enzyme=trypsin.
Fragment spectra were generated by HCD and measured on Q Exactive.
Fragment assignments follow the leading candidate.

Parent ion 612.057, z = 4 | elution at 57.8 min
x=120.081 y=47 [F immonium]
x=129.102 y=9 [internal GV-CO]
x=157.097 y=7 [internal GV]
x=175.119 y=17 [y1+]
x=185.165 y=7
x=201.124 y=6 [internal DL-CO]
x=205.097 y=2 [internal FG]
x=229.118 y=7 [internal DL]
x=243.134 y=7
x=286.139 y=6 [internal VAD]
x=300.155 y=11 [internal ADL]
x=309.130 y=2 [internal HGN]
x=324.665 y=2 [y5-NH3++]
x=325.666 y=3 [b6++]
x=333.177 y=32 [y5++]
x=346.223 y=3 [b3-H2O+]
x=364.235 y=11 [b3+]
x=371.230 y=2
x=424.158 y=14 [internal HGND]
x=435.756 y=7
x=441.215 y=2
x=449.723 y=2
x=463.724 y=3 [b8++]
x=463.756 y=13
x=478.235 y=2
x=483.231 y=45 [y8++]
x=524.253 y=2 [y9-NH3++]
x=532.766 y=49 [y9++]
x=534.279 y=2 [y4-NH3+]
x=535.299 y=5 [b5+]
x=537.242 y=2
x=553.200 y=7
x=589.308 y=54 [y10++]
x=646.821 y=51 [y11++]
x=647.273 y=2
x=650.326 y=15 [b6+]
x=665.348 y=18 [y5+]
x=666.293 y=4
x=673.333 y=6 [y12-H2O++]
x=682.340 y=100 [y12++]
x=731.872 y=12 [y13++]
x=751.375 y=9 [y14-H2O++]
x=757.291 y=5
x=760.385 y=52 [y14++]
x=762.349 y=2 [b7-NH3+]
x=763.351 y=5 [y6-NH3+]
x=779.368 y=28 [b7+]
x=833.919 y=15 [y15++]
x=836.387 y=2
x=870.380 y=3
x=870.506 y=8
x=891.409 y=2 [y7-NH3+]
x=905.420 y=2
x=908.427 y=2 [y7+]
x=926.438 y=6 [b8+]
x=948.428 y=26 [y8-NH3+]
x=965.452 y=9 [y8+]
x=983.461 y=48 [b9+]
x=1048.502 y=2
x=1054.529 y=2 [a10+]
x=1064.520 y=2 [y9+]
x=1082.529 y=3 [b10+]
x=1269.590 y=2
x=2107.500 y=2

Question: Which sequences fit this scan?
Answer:
1) LIHGNDEFGVADLVGQDNGYRR	90%

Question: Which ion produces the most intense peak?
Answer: m/z 682.340 corresponds to y12++, i.e. the last 12 residues (ADLVGQDNGYRR), charge 2+.

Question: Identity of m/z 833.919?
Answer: At m/z 833.919 the ion is y15++, which denotes the last 15 residues (FGVADLVGQDNGYRR), charge 2+.

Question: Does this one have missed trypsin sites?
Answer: missed=1; after R21.

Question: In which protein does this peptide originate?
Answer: Gas vesicle protein GvpN (THSYN_18695, A0A2K8UB48), residues 78 to 99 (not unique: other genes encoding it, 1).